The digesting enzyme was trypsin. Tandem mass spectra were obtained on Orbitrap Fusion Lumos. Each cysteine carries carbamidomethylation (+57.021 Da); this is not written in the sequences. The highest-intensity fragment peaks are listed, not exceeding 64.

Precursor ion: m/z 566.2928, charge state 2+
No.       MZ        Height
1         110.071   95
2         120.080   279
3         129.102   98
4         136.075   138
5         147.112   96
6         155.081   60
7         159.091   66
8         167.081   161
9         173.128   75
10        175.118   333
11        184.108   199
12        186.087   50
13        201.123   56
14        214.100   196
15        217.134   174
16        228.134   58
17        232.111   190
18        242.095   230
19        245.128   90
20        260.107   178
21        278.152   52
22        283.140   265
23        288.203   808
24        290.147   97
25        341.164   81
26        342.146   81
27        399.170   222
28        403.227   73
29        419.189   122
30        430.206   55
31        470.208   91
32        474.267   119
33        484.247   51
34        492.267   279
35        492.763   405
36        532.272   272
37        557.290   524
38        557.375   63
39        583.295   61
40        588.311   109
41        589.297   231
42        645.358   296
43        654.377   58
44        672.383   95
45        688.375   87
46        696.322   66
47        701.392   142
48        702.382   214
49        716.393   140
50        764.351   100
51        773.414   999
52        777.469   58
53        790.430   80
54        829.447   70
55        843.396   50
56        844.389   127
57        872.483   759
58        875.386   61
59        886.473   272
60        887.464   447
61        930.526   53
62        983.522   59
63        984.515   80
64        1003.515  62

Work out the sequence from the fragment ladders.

The precursor is at m/z 566.2928, its charge is 2+, and its neutral mass is 1130.571 Da.

The y series is read from the C-terminus and starts from water plus a proton (19.018):
y1 175.118: +156.100 = R
y2 290.147: +115.029 = D
y3 419.189: +129.042 = E
y4 532.272: +113.083 = L/I
y5 645.358: +113.086 = L/I
y6 716.393: +71.035 = A
y7 773.414: +57.021 = G
y8 872.483: +99.069 = V
y9 1003.515: +131.032 = M
What is left from the last y ion to MH+: 128.06 = Q

The peptide that matches is QMVGALLEDR, with a calculated mass of 1130.575 Da. Telling L from I takes more than these masses.

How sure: 99%
Identified fragments: {"y1": 175.12, "int(VGA)": 228.13, "a2": 232.11, "b2-H2O": 242.10, "b2": 260.11, "y2": 290.15, "b3-H2O": 341.16, "b3-NH3": 342.15, "b4-NH3": 399.17, "y3": 419.19, "b5-NH3": 470.21, "y4": 532.27, "p-H2O 2+": 557.29, "b6-NH3": 583.30, "y5": 645.36, "y6": 716.39, "y7": 773.41, "y8": 872.48, "y9": 1003.52}